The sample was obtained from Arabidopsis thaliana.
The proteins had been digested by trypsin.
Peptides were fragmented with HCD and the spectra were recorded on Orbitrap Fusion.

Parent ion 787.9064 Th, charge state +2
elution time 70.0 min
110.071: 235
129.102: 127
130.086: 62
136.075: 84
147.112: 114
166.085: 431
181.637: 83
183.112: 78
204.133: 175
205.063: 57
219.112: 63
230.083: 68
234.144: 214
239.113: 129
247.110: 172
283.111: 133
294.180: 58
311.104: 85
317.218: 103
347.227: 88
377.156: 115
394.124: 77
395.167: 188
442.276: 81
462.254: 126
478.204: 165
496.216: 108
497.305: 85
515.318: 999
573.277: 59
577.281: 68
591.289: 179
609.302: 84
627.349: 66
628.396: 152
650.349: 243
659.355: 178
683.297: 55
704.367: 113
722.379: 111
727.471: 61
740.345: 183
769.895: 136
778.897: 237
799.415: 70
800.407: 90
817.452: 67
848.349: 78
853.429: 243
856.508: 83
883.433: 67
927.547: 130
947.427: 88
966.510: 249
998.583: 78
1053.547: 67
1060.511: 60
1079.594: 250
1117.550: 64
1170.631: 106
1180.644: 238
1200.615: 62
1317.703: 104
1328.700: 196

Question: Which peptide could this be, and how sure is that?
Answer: VM[+15.9949]GTGDAAEVIPTIGK (99%)

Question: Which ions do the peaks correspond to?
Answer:
129.10 y1-H2O
130.09 y1-NH3
147.11 y1
183.11 b2-CH4SO
204.13 y2
219.11 a2
247.11 b2
317.22 y3
497.31 y5-H2O
515.32 y5
628.40 y6
727.47 y7
778.90 parent-H2O^2+
848.35 b9
856.51 y8
927.55 y9
998.58 y10
1170.63 y12
1328.70 y14
Likely interfering peptide: EQHTLIIYDDLSK (2+), giving y2 234.14, y3 347.23, b3 395.17, y4 462.25, b4 496.22, y5 577.28, b6 722.38, y6 740.35, y7 853.43, y8 966.51, y9 1079.59, y10 1180.64, y11 1317.70